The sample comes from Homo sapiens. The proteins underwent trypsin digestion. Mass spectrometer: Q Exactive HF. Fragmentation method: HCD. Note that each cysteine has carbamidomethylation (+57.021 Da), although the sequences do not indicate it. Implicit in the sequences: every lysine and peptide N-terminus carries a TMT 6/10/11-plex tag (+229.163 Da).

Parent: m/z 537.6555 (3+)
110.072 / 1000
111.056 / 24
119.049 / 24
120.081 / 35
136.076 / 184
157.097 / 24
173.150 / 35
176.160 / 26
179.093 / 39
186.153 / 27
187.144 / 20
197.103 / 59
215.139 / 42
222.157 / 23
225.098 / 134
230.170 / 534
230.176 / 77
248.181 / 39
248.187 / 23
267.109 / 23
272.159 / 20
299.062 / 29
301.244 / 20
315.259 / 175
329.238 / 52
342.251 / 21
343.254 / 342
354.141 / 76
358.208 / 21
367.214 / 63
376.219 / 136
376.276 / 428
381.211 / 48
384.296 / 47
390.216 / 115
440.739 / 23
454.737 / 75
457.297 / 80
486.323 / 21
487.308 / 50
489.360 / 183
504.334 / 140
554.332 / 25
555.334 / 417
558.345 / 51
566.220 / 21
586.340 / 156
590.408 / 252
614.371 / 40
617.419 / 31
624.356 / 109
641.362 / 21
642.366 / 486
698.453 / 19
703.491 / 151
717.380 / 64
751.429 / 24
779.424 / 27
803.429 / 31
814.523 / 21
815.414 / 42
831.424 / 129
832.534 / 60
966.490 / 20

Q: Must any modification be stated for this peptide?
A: None to report.

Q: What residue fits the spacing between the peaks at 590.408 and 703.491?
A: Difference 113.083, in line with leucine or isoleucine (L/I) (residue mass 113.084).

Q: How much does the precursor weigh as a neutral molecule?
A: By the relation M = (m/z − 1.00728) × 3, M is 1609.945 Da.

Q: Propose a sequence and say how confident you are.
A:
- IPDSHEITLK - confident, 99%

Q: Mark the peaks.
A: {"110.072": "imm. H", "187.144": "internal-IT-CO", "197.103": "internal-SH-CO", "215.139": "internal-IT", "225.098": "internal-SH", "230.170": "whole tag", "267.109": "internal-HE", "315.259": "a1+", "343.254": "b1+", "354.141": "internal-SHE", "376.276": "y1+", "381.211": "b5-H2O++", "390.216": "b5++", "454.737": "b6++", "489.360": "y2+", "555.334": "b3+", "566.220": "internal-PDSHE", "590.408": "y3+", "614.371": "a4+", "624.356": "b4-H2O+", "642.366": "b4+", "703.491": "y4+", "751.429": "a5+", "779.424": "b5+", "814.523": "y5-H2O+", "832.534": "y5+"}

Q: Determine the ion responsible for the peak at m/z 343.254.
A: m/z 343.254 represents b1+, namely the first residue (I), charge 1+.